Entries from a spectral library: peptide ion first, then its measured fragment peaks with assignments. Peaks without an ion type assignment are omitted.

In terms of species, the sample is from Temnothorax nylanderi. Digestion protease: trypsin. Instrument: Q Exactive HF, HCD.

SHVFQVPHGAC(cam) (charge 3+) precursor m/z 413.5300
133.043	15	imm(C(cam))
179.048	20	y1
197.104	13	a2
225.098	100	b2
292.141	12	int(PHG)
324.167	76	b3
363.179	16	int(PHGA)
444.169	16	y4
471.235	29	b4
541.220	33	y5
599.297	25	b5
698.362	8	b6
Match confidence: firm